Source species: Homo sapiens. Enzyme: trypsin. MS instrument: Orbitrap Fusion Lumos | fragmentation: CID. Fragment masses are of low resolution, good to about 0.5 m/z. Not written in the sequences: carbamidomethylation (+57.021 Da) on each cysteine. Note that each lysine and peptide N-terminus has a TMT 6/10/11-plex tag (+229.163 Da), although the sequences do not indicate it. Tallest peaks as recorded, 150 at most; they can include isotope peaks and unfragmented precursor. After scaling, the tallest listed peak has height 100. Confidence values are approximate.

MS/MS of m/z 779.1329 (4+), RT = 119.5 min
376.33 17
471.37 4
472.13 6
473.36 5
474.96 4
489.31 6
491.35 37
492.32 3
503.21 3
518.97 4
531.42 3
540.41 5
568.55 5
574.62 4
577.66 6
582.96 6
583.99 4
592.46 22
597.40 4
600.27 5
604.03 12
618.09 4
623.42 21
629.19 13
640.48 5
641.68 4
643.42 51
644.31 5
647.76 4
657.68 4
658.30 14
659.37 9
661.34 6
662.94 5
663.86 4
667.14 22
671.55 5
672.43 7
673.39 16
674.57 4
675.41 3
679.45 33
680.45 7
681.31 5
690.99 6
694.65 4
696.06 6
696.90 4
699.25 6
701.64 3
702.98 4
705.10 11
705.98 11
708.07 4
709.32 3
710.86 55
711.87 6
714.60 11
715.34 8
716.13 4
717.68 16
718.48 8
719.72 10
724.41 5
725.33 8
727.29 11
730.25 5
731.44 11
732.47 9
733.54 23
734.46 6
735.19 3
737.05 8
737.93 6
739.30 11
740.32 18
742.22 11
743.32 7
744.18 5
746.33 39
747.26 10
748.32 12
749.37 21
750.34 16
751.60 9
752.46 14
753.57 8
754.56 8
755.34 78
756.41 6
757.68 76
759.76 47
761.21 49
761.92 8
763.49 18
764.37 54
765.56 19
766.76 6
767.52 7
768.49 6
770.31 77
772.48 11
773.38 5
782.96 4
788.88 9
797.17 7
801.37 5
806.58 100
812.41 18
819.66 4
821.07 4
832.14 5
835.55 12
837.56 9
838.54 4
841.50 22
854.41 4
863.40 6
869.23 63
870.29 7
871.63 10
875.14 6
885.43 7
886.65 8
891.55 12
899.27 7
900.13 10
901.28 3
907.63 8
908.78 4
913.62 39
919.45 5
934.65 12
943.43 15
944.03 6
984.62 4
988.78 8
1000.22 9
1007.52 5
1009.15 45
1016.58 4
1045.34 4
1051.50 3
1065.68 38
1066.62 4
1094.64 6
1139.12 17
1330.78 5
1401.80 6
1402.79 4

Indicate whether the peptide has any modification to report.
No, none to report.

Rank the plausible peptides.
GHSGAVMELHYNTDGSMLFSASTDK (very strong, 99%)

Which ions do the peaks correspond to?
376.33 = y(1) | 491.35 = y(2) | 492.32 = y(2) iso1 | 592.46 = y(3) | 679.45 = y(4) | 680.45 = y(4) iso1 | 710.86 = b(18)^3+ | 749.37 = y(18)^3+ | 754.56 = b(12)-H2O^2+ | 759.76 = b(19)^3+ | 763.49 = b(12)^2+ | 788.88 = b(20)^3+ | 837.56 = y(6) | 838.54 = y(6) iso1 | 841.50 = a(7) or b(22)^3+ | 871.63 = b(14)^2+ | 900.13 = b(15)^2+ | 913.62 = b(24)^3+ | 934.65 = b(16)-H2O^2+ | 943.43 = b(16)^2+ or y(24)^3+ | 984.62 = y(7) | 1000.22 = b(17)-H2O^2+ | 1009.15 = b(17)^2+ | 1065.68 = b(18)^2+ | 1139.12 = b(19)^2+

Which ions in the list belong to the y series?
y1, y2, y3, y4, y6, y7 and y18.

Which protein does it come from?
U5 small nuclear ribonucleoprotein 40 kDa protein (SNRNP40, Q96DI7), residues 107 to 131.

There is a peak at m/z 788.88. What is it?
The identity of the m/z 788.88 peak is b(20)^3+: the first 20 residues (GHSGAVMELHYNTDGSMLFS), charge 3+.